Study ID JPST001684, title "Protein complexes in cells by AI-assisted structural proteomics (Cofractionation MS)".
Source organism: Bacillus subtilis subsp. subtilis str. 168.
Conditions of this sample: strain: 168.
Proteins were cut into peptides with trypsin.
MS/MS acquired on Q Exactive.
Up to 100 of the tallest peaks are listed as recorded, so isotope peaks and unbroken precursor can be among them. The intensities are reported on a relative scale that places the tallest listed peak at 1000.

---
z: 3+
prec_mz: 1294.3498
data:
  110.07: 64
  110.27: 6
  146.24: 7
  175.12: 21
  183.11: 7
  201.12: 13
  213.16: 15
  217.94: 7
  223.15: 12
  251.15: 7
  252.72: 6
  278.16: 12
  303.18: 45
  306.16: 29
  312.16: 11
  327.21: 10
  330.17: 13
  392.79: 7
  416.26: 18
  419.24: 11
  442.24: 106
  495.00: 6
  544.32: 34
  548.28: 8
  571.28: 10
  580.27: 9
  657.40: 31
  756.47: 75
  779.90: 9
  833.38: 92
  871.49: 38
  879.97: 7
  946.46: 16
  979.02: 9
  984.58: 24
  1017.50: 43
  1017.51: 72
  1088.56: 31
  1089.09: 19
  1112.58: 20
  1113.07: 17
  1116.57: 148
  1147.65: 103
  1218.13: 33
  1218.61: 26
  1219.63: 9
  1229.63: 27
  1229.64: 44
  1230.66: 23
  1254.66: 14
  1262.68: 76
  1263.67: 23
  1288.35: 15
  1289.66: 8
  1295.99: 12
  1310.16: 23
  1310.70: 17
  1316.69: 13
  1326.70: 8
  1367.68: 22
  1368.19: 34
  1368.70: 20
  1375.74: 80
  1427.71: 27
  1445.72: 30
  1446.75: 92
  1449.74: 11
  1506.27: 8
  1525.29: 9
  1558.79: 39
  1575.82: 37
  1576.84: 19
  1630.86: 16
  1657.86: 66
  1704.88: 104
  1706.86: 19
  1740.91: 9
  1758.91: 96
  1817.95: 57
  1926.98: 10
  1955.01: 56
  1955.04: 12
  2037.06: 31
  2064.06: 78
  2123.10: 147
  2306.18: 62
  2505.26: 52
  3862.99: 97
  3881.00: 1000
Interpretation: RVADEFDLAVISEIVTPAHIEEALDYIDVIQIGAR
Match confidence: confident
Next best: none close
PTMs: none | Precursor error: +0.4 ppm | Explained intensity: 81% | Bond coverage: 29 of 34 | Organism: Bacillus subtilis | Order taken from the database: R1-A3, F6-D7, P17-A18, G33-A34
Fragment matches: 110.07 [imm(H)], 175.12 [y(1)], 183.11 [int. IS-H2O], 201.12 [int. IS], 213.16 [int. VI], 223.15 [int. HI-CO], 251.15 [int. HI], 303.18 [y(3)], 306.16 [int. PAH], 312.16 [int. ISE-H2O], 327.21 [b(3)], 330.17 [int. ISE], 416.26 [y(4)], 419.24 [int. PAHI], 442.24 [b(4)], 544.32 [y(5)], 548.28 [int. PAHIE], 571.28 [b(5)], 657.40 [y(6)], 756.47 [y(7)], 779.90 [b(14)^2], 833.38 [b(7)], 871.49 [y(8)], 879.97 [b(16)^2], 946.46 [b(8)], 984.58 [y(9)], 1017.50 [b(9)], 1089.09 [b(20)^2], 1112.58 [y(20)^2], 1116.57 [b(10)], 1147.65 [y(10)], 1218.13 [b(22)^2], 1229.64 [b(11)], 1230.66 [b(11) isotope], 1262.68 [y(11)], 1288.35 [parent-H2O^3], 1310.16 [b(24)^2], 1316.69 [b(12)], 1326.70 [y(24)^2], 1367.68 [b(25)^2], 1368.19 [b(25)^2 isotope], 1375.74 [y(12)], 1427.71 [b(13)-H2O], 1445.72 [b(13)], 1558.79 [b(14)], 1575.82 [y(14)], 1657.86 [b(15)], 1704.88 [y(15)], 1740.91 [b(16)-H2O], 1758.91 [b(16)], 1817.95 [y(16)], 1926.98 [b(18)], 1955.04 [y(17)], 2064.06 [b(19)], 2123.10 [y(19)], 2306.18 [b(21)], 3881.00 [parent]